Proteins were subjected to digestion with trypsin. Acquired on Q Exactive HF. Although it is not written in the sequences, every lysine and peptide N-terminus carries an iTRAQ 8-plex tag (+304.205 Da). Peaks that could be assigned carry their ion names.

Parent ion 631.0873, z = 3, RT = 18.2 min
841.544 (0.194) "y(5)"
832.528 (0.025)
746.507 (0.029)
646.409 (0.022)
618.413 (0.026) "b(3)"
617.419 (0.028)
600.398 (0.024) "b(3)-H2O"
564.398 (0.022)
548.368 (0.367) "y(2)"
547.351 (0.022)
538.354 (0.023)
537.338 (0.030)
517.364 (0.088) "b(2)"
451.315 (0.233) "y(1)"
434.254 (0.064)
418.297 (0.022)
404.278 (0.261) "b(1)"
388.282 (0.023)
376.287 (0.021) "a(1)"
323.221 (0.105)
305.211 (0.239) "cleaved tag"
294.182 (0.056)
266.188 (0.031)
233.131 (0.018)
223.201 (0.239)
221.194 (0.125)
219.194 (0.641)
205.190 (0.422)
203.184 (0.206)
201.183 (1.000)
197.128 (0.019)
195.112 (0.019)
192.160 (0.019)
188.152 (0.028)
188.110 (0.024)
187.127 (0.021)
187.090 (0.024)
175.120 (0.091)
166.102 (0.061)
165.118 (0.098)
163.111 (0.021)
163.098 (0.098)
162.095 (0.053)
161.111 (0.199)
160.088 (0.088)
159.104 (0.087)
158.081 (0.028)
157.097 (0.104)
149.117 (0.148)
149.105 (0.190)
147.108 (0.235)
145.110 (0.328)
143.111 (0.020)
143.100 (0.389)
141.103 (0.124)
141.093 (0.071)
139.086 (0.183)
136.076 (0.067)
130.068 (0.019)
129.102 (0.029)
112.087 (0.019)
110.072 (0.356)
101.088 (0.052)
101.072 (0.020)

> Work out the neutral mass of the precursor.
1890.240 Da; that is (m/z − 1.00728) times 3.

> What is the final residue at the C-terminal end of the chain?
K (lysine).

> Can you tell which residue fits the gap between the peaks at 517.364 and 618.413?
The interval measures 101.049 and matches threonine (T), residue mass 101.048.

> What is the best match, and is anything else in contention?
VITKPPVPK
Confidence in the match: confident
Lower-ranked matches: none close